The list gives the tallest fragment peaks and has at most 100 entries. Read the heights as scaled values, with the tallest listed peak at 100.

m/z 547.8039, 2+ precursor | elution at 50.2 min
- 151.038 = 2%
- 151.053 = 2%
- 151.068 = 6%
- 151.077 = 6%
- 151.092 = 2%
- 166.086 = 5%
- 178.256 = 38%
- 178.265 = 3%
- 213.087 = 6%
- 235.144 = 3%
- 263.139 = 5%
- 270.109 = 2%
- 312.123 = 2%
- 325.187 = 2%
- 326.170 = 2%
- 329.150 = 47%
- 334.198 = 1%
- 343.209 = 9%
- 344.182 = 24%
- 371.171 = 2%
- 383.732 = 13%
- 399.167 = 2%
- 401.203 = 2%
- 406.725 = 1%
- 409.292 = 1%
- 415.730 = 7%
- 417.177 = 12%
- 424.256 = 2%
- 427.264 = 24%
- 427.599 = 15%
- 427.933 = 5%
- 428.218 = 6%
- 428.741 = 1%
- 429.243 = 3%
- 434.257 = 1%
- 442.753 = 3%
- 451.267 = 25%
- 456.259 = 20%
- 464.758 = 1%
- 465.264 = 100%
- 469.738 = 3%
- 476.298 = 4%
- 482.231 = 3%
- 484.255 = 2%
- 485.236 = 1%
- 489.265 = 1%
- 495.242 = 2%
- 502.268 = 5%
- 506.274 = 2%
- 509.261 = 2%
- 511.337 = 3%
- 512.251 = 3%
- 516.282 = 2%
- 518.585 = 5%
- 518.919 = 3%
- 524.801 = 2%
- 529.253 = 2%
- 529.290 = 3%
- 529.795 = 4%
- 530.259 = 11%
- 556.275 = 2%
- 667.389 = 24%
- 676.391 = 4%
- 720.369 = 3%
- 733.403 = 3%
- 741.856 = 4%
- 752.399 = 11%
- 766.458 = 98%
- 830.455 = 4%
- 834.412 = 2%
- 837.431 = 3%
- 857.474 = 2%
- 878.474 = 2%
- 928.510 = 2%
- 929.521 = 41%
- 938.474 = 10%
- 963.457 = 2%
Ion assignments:
- 166.086: y1
- 235.144: internal-VY-28
- 263.139: internal-VY
- 325.187: internal-PVQ
- 329.150: y2
- 334.198: b6^2
- 343.209: b3
- 383.732: b7^2
- 424.256: internal-PVQV
- 428.218: y3
- 456.259: b8-18^2
- 465.264: b8^2
- 489.265: y8-18^2
- 556.275: y4
- 667.389: b6
- 752.399: y6
- 766.458: b7
- 929.521: b8
Sequence: VSRPVQVYF
Confidence in the match: near certain
Intensity explained: 56%; Bond coverage: 5 of 8; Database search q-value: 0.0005; Neutral mass: 1093.593 Da

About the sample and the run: Organism(s): Homo sapiens. The sample: material: brain tumor tissue; clinical group: medulloblastoma; extract: HLA class I immunoprecipitation (W6/32). Enzyme: none (no digestion step). The spectra come from Orbitrap Fusion Lumos, and fragmentation was by CID.